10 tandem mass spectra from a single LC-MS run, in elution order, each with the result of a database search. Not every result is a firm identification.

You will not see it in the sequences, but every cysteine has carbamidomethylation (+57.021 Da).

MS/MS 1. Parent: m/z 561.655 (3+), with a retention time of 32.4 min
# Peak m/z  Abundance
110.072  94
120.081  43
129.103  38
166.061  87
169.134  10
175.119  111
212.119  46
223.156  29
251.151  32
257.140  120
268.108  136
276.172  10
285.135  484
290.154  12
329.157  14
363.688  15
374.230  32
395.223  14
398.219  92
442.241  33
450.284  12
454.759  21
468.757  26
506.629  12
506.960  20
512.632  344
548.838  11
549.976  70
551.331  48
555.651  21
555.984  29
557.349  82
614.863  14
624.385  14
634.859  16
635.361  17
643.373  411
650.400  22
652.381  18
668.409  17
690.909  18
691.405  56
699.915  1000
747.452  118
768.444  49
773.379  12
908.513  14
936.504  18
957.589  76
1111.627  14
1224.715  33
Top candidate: FHLGDRPIPVTFKR
Confidence in the match: 0.99
Peaks accounted for: 699.915 y12++; 285.135 b2; 643.373 y11++; 512.632 y13+++; 257.140 a2; 747.452 y6; 175.119 y1; 110.072 imm(H); 398.219 b3; 557.349 y9++; 957.589 y8; 691.405 y12-NH3++; 768.444 y13++; 551.331 y4; 120.081 imm(F); 442.241 int(LGDR); 374.230 y6++; 251.151 int(HL); 555.984 precursor-NH3+++; 223.156 int(HL-CO); 468.757 b8++; 650.400 y5; 555.651 precursor-H2O+++; 690.909 y12-H2O++; 936.504 b8; 635.361 y11-NH3++ isotope; 634.859 y11-NH3++; 363.688 b6++; 329.157 int(GDR); 614.863 y10++; 908.513 a8; 450.284 y3; 548.838 y9-NH3++; 276.172 y4++

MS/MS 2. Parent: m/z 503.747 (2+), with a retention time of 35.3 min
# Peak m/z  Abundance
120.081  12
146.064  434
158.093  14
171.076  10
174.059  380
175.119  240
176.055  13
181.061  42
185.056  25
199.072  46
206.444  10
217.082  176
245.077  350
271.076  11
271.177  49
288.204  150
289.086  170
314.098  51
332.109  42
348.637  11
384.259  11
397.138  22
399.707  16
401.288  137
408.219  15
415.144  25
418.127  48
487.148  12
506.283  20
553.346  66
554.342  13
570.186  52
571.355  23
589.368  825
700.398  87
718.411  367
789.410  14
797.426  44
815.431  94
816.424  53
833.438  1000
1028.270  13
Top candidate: (ac)-MDESTLLR
Confidence in the match: 0.99
Peaks accounted for: 833.438 y7; 589.368 y5; 146.064 a1; 174.059 b1; 718.411 y6; 245.077 int(DE); 175.119 y1; 217.082 int(ES); 289.086 b2; 288.204 y2; 401.288 y3; 815.431 y7-H2O; 700.398 y6-H2O; 314.098 int(DES-H2O); 271.177 y2-NH3; 418.127 b3; 199.072 int(ES-H2O); 332.109 int(DES); 571.355 y5-H2O; 408.219 y7-H2O++; 158.093 y1-NH3; 487.148 b4-H2O; 271.076 b2-H2O; 384.259 y3-NH3

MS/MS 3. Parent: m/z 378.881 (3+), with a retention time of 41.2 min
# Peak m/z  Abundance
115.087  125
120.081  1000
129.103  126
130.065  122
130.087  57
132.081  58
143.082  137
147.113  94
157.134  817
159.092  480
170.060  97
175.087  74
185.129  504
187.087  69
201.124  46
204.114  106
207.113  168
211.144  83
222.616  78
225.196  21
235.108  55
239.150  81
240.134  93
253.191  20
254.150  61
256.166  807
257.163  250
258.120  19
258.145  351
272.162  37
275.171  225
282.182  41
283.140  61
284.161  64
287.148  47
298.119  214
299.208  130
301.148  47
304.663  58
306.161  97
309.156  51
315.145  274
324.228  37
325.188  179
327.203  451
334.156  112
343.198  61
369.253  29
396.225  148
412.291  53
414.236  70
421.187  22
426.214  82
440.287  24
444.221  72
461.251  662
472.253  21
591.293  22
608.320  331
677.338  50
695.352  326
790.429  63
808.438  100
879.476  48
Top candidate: AIAALSFWQK
Confidence in the match: 0.99
Peaks accounted for: 120.081 imm(F); 157.134 a2; 256.166 b3; 461.251 y3; 185.129 b2; 159.092 imm(W); 327.203 b4; 258.145 y2-NH3; 608.320 y4; 695.352 y5; 315.145 int(WQ); 257.163 y2-H2O; 275.171 y2; 207.113 int(SF-CO); 143.082 int(AA); 299.208 a4; 129.103 y1-H2O; 115.087 int(AA-CO); 334.156 int(FW); 808.438 y6; 306.161 int(FW-CO); 147.113 y1; 222.616 y3-NH3++; 444.221 y3-NH3; 790.429 y6-H2O; 343.198 int(AALS); 254.150 int(ALS-H2O); 304.663 y4++; 130.087 y1-NH3; 235.108 int(SF); 412.291 a5; 677.338 y5-H2O; 879.476 y7; 287.148 int(WQ-CO); 201.124 int(LS); 272.162 int(ALS); 369.253 int(IAAL); 440.287 b5; 591.293 y4-NH3; 421.187 int(SFW)

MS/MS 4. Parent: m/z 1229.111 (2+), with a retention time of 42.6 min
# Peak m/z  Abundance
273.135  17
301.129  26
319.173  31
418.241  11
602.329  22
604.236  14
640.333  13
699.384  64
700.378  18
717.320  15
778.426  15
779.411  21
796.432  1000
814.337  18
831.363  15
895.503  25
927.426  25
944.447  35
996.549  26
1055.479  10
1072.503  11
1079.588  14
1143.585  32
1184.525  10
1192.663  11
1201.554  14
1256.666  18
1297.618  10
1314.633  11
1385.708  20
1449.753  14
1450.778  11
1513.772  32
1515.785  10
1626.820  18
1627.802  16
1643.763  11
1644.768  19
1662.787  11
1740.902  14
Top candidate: NWSTDLNIQEIM(ox)TVPPPSVSGR
Confidence in the match: 0.99
Peaks accounted for: 796.432 y8; 699.384 y7; 944.447 b8; 1513.772 y14; 1143.585 y11; 319.173 y3; 996.549 y10; 301.129 b2; 927.426 b8-NH3; 895.503 y9; 602.329 y6; 779.411 y8-NH3; 1385.708 y13; 1644.768 b14-NH3; 814.337 b7-NH3; 1256.666 y12; 273.135 a2; 778.426 y8-H2O; 831.363 b7; 717.320 b6; 604.236 b5; 1079.588 y11-CH4SO; 1201.554 b10; 1740.902 y16; 1643.763 b14-H2O; 1314.633 b11; 418.241 y4; 1072.503 b9; 1192.663 y12-CH4SO; 1297.618 b11-NH3; 1055.479 b9-NH3; 1184.525 b10-NH3

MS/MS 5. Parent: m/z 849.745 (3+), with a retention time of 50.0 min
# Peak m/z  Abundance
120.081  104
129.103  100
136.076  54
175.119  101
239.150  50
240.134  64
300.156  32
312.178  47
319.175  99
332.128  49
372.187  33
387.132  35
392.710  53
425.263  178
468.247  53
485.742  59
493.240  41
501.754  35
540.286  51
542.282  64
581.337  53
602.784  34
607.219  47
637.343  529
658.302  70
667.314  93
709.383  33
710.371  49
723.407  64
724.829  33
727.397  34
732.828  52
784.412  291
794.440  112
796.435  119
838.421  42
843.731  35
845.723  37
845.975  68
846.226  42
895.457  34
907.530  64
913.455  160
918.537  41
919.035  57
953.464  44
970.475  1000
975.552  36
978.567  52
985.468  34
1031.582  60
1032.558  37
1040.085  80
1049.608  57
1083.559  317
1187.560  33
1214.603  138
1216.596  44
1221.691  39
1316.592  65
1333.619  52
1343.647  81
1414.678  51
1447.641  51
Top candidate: QKDLLEQM(ox)MAEMIGEFPDLHR
Confidence in the match: 0.95
Peaks accounted for: 970.475 y8; 637.343 y5; 1083.559 y9; 784.412 y6; 425.263 y3; 913.455 y7; 1214.603 y10; 120.081 imm(F); 175.119 y1; 319.175 y5++; 667.314 b11++; 1343.647 y11; 658.302 b11-H2O++; 1316.592 b11-NH3; 240.134 b2-NH3; 542.282 y9++; 485.742 y8++; 392.710 y6++; 468.247 b4-NH3; 581.337 b5-NH3; 1333.619 b11; 732.828 b12++; 540.286 y4; 1414.678 y12; 1447.641 b12-NH3; 239.150 b2-H2O; 332.128 int(MAE); 710.371 b6-NH3; 312.178 y2; 838.421 b7-NH3; 493.240 b8-NH3++; 501.754 b8++; 843.731 precursor-H2O+++; 727.397 b6; 895.457 y7-H2O; 985.468 b8-NH3; 602.784 b10++; 372.187 b3; 709.383 b6-H2O; 1187.560 b10-NH3; 300.156 int(IGE)

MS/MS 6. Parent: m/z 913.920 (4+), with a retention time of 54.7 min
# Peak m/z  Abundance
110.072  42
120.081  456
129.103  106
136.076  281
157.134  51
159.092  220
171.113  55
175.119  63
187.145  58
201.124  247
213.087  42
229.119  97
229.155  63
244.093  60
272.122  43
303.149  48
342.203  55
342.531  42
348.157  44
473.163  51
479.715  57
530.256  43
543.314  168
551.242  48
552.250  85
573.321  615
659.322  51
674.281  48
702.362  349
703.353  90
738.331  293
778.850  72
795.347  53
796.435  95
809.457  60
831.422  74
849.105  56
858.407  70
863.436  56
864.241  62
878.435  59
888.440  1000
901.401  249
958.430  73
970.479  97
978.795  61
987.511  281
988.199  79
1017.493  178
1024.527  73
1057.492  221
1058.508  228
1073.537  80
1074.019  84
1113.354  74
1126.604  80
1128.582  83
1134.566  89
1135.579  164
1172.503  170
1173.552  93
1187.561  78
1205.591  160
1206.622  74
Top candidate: HAQGGTWYGVDINNEDIADNFEAFVWEPAMVR selected as M+1
Confidence in the match: 0.50
Competing matches: HAQGGTWYGVDINNEDIADN(deam)FEAFVWEPAMVR, probability 0.15; HAQGGTWYGVDINN(deam)EDIADNFEAFVWEPAMVR, probability 0.15; HAQGGTWYGVDIN(deam)NEDIADNFEAFVWEPAMVR, probability 0.10
Peaks accounted for for the first candidate: 888.440 y7; 573.321 y5; 120.081 imm(F); 702.362 y6; 738.331 b7; 987.511 y8; 136.076 imm(Y); 901.401 b8; 201.124 int(DI-CO); 1057.492 b10; 159.092 imm(W); 1172.503 b11; 1135.579 y9 isotope; 1205.591 y10; 970.479 y8-NH3; 229.119 int(DI); 1134.566 y9; 552.250 b6; 958.430 b9; 175.119 y1; 244.093 int(NE); 479.715 b9++; 659.322 y11-NH3++; 473.163 int(NNED); 348.157 int(FEA); 272.122 int(GVD); 110.072 imm(H)

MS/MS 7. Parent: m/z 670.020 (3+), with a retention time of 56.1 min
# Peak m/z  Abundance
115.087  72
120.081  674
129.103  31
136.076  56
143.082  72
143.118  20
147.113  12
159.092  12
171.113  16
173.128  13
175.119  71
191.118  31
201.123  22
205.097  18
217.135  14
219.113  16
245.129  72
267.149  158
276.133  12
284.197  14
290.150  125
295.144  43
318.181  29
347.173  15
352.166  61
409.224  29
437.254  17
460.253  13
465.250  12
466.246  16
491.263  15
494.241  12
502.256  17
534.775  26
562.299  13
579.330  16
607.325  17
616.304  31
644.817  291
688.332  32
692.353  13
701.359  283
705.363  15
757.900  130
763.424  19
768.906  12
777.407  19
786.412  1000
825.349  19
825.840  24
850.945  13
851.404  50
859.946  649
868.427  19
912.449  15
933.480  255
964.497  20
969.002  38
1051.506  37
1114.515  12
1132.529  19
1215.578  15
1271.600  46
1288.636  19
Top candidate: AAFFGLLGYSLYWMGRR
Confidence in the match: 0.90
Peaks accounted for: 786.412 y13++; 120.081 imm(F); 859.946 y14++; 644.817 y10++; 701.359 y11++; 933.480 y15++; 267.149 int(FF-CO); 757.900 y12++; 290.150 b3; 115.087 a2; 143.082 b2; 175.119 y1; 352.166 int(FFG); 136.076 imm(Y); 851.404 y6-NH3; 1271.600 y10-NH3; 295.144 int(FF); 969.002 y16++; 688.332 y5-NH3; 616.304 y9++; 191.118 int(AF-CO); 318.181 int(FGL); 534.775 y8++; 201.123 int(SL); 143.118 int(GL-CO); 777.407 y13-H2O++; 868.427 y6; 1288.636 y10; 205.097 int(FG); 607.325 b6; 502.256 y4-NH3; 171.113 int(GL); 219.113 int(AF); 579.330 a6; 466.246 a5; 491.263 y7++; 705.363 y5; 284.197 int(GLL); 692.353 y11-H2O++; 850.945 y14-H2O++; 173.128 int(SL-CO); 465.250 int(FFGL); 494.241 b5; 159.092 imm(W)

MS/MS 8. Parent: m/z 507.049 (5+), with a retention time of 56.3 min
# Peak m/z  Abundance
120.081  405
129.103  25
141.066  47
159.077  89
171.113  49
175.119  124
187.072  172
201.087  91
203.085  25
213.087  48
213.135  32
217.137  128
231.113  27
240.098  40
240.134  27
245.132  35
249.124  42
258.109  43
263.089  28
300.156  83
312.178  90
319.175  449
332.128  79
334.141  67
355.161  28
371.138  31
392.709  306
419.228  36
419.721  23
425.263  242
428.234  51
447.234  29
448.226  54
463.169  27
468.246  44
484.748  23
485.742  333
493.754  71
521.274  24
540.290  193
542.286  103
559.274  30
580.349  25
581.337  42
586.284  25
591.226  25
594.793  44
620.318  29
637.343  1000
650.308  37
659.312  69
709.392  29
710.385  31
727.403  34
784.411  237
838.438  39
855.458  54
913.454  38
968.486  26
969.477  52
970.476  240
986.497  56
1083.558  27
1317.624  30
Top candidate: QKDLLEQMMAEMIGEFPDLHR
Confidence in the match: 0.99
Peaks accounted for: 637.343 y5; 319.175 y5++; 120.081 imm(F); 485.742 y8++; 392.709 y6++; 425.263 y3; 970.476 y8; 784.411 y6; 540.290 y4; 187.072 int(GE); 217.137 int(MI-CO); 175.119 y1; 542.286 y9++; 201.087 int(AE); 312.178 y2; 159.077 int(GE-CO); 300.156 int(IGE); 332.128 int(MAE); 493.754 b8++; 659.312 b11++; 334.141 int(GEF); 986.497 b8; 855.458 b7; 448.226 y7-H2O++; 969.477 b8-NH3; 428.234 b7++; 171.113 int(IG); 213.087 int(PD); 468.246 b4-NH3; 594.793 b10++; 258.109 int(EQ); 240.098 int(EQ-H2O); 838.438 b7-NH3; 913.454 y7; 650.308 b11-H2O++; 419.228 b7-H2O++; 245.132 int(MI); 727.403 b6; 213.135 y3++; 1317.624 b11; 559.274 b9++; 620.318 y5-NH3; 709.392 b6-H2O; 263.089 int(MM); 355.161 b3-NH3; 1083.558 y9; 240.134 b2-NH3; 463.169 int(MMAE); 968.486 b8-H2O; 580.349 b5-H2O; 586.284 b10-NH3++; 203.085 int(MA); 484.748 b8-H2O++; 419.721 b7-NH3++

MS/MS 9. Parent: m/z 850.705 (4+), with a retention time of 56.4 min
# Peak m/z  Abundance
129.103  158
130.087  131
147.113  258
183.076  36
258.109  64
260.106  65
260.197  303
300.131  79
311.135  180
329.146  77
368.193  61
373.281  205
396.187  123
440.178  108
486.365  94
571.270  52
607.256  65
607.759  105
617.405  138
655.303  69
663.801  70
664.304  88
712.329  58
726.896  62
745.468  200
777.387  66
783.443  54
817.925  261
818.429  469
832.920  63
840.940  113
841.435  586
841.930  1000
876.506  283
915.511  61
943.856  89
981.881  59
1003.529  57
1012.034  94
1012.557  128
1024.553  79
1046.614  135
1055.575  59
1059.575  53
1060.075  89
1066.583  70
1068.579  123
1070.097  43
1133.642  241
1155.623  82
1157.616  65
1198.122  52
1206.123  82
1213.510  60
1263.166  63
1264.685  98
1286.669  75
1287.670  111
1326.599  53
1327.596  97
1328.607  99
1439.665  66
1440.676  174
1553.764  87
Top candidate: EAQELSLEKLQQAVRQNGLMSGLMQMLLLK
Confidence in the match: 0.90
Peaks accounted for: 260.197 y2; 876.506 y7; 147.113 y1; 1133.642 y10; 373.281 y3; 745.468 y6; 311.135 b3-H2O; 129.103 y1-H2O; 617.405 y5; 1046.614 y9; 130.087 y1-NH3; 1068.579 b19++; 440.178 b4-H2O; 1264.685 y11; 486.365 y4; 1012.034 b18++; 943.856 y25+++; 1060.075 b19-H2O++ isotope; 1206.123 b22++; 300.131 int(QNG); 329.146 b3; 1003.529 b18-NH3++; 1059.575 b19-H2O++; 571.270 b5; 183.076 b2-H2O

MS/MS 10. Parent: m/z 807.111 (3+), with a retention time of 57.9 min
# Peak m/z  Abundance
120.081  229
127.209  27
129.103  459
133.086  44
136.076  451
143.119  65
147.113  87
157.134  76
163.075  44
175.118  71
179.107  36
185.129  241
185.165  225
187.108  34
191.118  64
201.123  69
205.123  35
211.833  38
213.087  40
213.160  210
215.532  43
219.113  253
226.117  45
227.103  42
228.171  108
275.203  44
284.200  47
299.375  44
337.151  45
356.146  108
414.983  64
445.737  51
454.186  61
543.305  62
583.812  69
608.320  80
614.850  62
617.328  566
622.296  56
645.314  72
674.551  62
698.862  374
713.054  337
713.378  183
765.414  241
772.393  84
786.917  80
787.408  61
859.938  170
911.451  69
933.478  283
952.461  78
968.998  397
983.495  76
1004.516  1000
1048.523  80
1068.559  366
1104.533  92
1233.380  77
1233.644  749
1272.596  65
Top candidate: LAVKAAFFGLLGYSLYWMGRR
Confidence in the match: 0.90
Peaks accounted for: 1004.516 y17++; 136.076 imm(Y); 968.998 y16++; 1068.559 y8; 933.478 y15++; 185.129 b2; 120.081 imm(F); 859.938 y14++; 157.134 a2; 175.118 y1; 284.200 b3

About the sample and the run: Sample source (organism): Homo sapiens. The protease used was trypsin. Acquired with HCD fragmentation.